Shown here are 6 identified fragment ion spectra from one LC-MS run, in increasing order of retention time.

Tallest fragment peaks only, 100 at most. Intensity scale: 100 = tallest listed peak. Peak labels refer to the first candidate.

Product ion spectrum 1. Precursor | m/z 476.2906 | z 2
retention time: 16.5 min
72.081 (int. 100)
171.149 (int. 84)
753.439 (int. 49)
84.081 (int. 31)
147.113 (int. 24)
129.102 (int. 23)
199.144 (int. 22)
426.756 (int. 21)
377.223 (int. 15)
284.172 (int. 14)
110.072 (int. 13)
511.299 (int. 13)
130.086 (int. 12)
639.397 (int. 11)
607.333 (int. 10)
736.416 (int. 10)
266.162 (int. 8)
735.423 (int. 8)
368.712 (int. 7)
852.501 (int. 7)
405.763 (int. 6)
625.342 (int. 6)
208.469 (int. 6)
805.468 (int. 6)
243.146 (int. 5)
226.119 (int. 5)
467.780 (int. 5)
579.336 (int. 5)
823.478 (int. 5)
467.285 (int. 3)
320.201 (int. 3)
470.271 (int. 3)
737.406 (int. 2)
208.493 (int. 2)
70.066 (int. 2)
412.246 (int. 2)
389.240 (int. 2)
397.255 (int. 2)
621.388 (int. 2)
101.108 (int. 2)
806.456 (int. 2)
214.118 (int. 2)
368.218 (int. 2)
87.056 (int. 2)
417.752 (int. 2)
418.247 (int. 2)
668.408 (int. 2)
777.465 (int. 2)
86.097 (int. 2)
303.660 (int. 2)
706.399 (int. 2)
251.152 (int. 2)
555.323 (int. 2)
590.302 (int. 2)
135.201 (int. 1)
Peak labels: imm(V) at 72.081; imm(K-NH3) at 84.081; imm(L/I) at 86.097; imm(N) at 87.056; imm(K) at 101.108; imm(H) at 110.072; y1-H2O+ at 129.102; y1-NH3+ at 130.086; y1+ at 147.113; a2+ at 171.149; b2+ at 199.144; int. VN at 214.118; int. NK at 243.146; int. LH at 251.152; y2-H2O+ at 266.162; y2+ at 284.172; y5++ at 320.201; y6-NH3++ at 368.712; y6++ at 377.223; y3+ at 397.255; y7-NH3++ at 418.247; y7++ at 426.756; p-H2O++ at 467.285; p-NH3++ at 467.780; int. NKNL at 470.271; y4+ at 511.299; b5+ at 555.323; y5+ at 639.397; b6+ at 668.408; y6-NH3+ at 736.416; y6+ at 753.439; b7+ at 805.468; y7+ at 852.501
Peptide call: VVNKNLHK
ID confidence: 0.99
Precursor error: +0.5 ppm | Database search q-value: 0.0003 | Residues whose order the peaks leave open: none

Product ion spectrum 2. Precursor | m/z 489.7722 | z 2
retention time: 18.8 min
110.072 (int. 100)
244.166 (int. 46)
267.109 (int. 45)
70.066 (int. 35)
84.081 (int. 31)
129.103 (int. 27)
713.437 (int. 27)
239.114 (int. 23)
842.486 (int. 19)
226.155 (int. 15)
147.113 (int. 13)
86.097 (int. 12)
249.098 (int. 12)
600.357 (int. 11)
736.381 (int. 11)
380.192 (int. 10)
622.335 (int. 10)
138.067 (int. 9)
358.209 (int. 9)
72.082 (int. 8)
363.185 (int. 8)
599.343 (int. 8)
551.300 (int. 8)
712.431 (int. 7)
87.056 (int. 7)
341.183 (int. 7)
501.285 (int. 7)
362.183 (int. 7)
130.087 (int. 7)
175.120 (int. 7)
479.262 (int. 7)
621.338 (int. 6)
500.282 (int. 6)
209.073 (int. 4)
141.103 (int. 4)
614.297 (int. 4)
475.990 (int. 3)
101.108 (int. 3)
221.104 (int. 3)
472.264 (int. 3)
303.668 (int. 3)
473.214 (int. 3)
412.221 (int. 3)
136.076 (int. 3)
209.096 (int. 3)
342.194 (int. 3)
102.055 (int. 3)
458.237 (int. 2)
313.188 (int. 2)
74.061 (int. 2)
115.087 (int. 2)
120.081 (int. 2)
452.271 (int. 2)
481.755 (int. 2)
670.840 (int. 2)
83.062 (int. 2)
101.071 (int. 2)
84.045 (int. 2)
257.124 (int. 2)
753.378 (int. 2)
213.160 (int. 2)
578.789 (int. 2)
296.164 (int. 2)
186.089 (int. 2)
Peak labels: imm(P) at 70.066; imm(V) at 72.082; imm(E-H2O) at 84.045; imm(K-NH3) at 84.081; imm(L/I) at 86.097; imm(N) at 87.056; imm(K) at 101.108; imm(E) at 102.055; imm(H) at 110.072; y1-H2O+ at 129.103; y1-NH3+ at 130.087; y1+ at 147.113; int. AN at 186.089; int. IV at 213.160; y2-H2O+ at 226.155; a2+ at 239.114; y2+ at 244.166; b2-H2O+ at 249.098; int. AAN at 257.124; b2+ at 267.109; y3-NH3+ at 341.183; y3+ at 358.209; b3-H2O+ at 362.183; b3+ at 380.192; y4-NH3+ at 412.221; b4+ at 479.262; y5+ at 500.282; b6+ at 621.338; y7+ at 712.431
Peptide call: HEIVAANPK
ID confidence: 0.99
Precursor error: +0.4 ppm | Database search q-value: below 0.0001 | Residues whose order the peaks leave open: H1-E2

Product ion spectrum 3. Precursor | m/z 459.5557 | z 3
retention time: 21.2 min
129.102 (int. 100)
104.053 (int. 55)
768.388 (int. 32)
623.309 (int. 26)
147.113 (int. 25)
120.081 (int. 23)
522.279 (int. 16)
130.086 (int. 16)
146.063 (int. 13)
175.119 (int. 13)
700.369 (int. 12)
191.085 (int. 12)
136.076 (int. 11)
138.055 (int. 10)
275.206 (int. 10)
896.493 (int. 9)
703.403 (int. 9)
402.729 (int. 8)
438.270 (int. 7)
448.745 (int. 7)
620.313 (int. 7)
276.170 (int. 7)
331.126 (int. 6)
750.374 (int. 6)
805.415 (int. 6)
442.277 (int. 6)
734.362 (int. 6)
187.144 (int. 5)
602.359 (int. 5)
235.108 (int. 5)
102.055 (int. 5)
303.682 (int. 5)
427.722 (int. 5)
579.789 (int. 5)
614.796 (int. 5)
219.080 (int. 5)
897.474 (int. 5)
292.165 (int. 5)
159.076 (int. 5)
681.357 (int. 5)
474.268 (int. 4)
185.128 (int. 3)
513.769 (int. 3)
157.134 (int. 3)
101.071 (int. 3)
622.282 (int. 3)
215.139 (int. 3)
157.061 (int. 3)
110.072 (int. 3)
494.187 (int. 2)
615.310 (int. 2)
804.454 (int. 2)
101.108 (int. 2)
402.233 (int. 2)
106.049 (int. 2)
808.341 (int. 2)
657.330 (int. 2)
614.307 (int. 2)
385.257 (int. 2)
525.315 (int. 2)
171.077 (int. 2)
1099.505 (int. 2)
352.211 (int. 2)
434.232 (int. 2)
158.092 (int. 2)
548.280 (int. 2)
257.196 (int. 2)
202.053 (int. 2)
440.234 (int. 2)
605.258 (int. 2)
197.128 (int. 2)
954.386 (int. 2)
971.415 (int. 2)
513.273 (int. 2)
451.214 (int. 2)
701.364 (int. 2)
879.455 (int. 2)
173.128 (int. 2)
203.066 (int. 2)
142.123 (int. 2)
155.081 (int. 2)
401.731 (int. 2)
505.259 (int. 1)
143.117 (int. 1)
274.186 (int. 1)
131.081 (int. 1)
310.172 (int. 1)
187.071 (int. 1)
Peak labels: imm(K) at 101.108; imm(E) at 102.055; imm(M) at 104.053; imm(F) at 120.081; y1-H2O+ at 129.102; y1-NH3+ at 130.086; imm(Y) at 136.076; y1+ at 147.113; a2+ at 191.085; int. SD at 203.066; b2+ at 219.080; y2-H2O+ at 257.196; y2+ at 275.206; int. FK at 276.170; int. YK at 292.165; int. SNE at 331.126; y3+ at 438.270; y7-NH3++ at 440.234; y7++ at 448.745; int. SNEY at 494.187; y8-H2O++ at 513.273; y8-NH3++ at 513.769; y8++ at 522.279; y9++ at 579.789; y10-H2O++ at 614.307; y10-NH3++ at 614.796; y10++ at 623.309; y5+ at 681.357; y6-H2O+ at 750.374; y6+ at 768.388; y7-NH3+ at 879.455
Peptide call: MSDFKSNEYKK
ID confidence: 0.99
Precursor error: +0.8 ppm | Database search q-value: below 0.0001 | Residues whose order the peaks leave open: N7-E8

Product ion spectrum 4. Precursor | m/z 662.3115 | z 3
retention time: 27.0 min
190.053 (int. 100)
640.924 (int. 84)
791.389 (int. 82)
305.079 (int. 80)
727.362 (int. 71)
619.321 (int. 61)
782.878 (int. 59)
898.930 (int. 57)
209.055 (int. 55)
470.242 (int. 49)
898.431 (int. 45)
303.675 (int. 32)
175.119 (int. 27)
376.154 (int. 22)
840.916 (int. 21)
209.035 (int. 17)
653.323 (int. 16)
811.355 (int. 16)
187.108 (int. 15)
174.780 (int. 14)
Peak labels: y1+ at 175.119; b1+ at 190.053; b2+ at 305.079; a3+ at 376.154; y8++ at 470.242; y11++ at 619.321; y13++ at 727.362; y14-NH3++ at 782.878; y14++ at 791.389; y15++ at 840.916; y16++ at 898.431; y16++ isotope at 898.930
Peptide call: (+42.01)-M(+15.99)DVQTDQAVPSAHDTRR
ID confidence: 0.90
Precursor error: +2.9 ppm | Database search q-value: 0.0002 | Residues whose order the peaks leave open: T5-D6, Q7-V9, P10-R16

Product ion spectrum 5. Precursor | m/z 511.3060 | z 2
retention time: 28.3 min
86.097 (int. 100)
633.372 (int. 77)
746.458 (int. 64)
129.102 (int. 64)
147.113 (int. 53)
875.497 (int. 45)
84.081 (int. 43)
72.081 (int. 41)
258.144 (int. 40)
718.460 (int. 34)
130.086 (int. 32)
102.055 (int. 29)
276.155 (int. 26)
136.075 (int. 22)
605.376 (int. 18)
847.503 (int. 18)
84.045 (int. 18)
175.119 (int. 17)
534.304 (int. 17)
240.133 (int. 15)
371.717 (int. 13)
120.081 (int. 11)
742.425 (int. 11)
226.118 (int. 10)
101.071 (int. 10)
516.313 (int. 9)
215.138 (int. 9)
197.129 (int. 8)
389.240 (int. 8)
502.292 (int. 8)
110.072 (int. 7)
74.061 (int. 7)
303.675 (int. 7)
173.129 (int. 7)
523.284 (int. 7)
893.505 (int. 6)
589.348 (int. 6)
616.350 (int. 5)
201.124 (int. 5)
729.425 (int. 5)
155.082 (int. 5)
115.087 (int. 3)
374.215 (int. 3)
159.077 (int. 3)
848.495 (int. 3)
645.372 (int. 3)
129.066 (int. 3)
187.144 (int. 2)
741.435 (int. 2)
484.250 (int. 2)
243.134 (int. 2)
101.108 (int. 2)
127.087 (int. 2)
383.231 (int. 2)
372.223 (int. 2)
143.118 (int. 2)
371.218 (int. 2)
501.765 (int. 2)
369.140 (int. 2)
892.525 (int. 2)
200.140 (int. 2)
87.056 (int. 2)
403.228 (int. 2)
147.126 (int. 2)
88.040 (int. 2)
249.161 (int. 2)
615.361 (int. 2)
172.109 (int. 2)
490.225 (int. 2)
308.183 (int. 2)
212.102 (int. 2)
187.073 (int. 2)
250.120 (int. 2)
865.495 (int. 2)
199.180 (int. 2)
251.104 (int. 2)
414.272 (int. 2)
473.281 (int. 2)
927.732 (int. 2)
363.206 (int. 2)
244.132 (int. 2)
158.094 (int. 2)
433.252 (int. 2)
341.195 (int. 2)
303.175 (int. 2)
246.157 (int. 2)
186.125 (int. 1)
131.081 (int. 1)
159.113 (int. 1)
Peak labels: imm(V) at 72.081; imm(T) at 74.061; imm(E-H2O) at 84.045; imm(K-NH3) at 84.081; imm(L/I) at 86.097; imm(K) at 101.108; imm(E) at 102.055; y1-H2O+ at 129.102; y1-NH3+ at 130.086; imm(Y) at 136.075; y1+ at 147.113; int. TV-CO at 173.129; int. TV at 201.124; int. IE-CO at 215.138; int. IE at 243.134; y2-H2O+ at 258.144; y2+ at 276.155; b5-H2O++ at 308.183; y3+ at 389.240; b3+ at 433.252; p-H2O++ at 502.292; b4+ at 534.304; y5+ at 589.348; a5+ at 605.376; b5-H2O+ at 615.361; b5-NH3+ at 616.350; b5+ at 633.372; a6+ at 718.460; b6-NH3+ at 729.425; b6+ at 746.458; y7-H2O+ at 847.503; y7+ at 865.495; b7+ at 875.497
Peptide call: RLYTVIEK
ID confidence: 0.99
Precursor error: +0.7 ppm | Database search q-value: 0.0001 | Residues whose order the peaks leave open: L2-Y3

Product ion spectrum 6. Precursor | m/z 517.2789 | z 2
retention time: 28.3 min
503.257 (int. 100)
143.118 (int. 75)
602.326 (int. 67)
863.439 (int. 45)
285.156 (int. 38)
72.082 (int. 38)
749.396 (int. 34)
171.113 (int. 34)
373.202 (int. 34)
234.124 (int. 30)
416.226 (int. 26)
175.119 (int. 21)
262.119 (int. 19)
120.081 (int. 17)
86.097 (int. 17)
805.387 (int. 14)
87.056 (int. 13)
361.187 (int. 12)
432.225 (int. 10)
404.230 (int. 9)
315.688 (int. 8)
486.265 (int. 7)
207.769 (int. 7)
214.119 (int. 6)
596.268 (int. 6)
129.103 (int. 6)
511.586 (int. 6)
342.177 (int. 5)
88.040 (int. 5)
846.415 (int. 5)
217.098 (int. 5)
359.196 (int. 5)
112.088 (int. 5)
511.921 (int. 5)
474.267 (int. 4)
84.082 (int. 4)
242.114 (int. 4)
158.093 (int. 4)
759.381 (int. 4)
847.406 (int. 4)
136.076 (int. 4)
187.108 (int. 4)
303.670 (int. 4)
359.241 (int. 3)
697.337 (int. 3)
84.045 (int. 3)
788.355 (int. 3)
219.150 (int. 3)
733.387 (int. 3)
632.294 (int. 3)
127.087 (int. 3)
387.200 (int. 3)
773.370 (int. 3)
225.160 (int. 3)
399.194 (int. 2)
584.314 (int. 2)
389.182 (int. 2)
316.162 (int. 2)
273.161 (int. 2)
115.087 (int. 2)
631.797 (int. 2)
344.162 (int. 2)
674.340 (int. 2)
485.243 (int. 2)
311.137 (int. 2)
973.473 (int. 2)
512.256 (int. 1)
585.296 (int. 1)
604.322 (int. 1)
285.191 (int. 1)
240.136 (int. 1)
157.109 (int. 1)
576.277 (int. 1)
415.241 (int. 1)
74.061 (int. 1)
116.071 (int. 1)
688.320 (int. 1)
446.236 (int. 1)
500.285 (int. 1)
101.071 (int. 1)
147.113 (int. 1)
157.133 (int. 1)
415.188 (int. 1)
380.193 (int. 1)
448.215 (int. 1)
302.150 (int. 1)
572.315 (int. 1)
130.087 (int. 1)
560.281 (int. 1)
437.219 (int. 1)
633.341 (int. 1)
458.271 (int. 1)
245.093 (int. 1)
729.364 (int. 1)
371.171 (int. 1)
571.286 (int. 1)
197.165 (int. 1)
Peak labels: imm(V) at 72.082; imm(N) at 87.056; imm(R-NH3) at 112.088; imm(F) at 120.081; a2+ at 143.118; y1-H2O+ at 157.109; y1-NH3+ at 158.093; b2+ at 171.113; y1+ at 175.119; int. VS at 187.108; int. VN at 214.119; int. NF-CO at 234.124; int. SGP at 242.114; int. NF at 262.119; b3+ at 285.156; y3-NH3+ at 342.177; int. VNF at 361.187; a4+ at 404.230; y4+ at 416.226; b4+ at 432.225; y5-H2O+ at 485.243; y5+ at 503.257; y6-H2O+ at 584.314; y6-NH3+ at 585.296; y6+ at 602.326; y7+ at 749.396; y8-NH3+ at 846.415; y8+ at 863.439
Peptide call: AVNFVSGPSR
ID confidence: 0.99
Precursor error: +7.7 ppm | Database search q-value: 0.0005 | Residues whose order the peaks leave open: A1-V2, G7-S9

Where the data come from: The origin of the sample is Burkholderia sp. H5.7(2011). Cell pellets lysed in SDS buffer with freeze-thaw and bead beating; SDS-PAGE lanes cut into four sections, in-gel trypsin digestion; nanoLC C18 60 min gradient, Q Exactive HF data-dependent MS/MS; three technical replicates. Sample details: strain: SRS-46; genome: SAMN08567954; material: cells; treatment: uranyl nitrate; dose: 1000 µM uranium; time: 1 day; medium: 4 M medium with 0.04% yeast extract. Proteins were subjected to digestion with trypsin.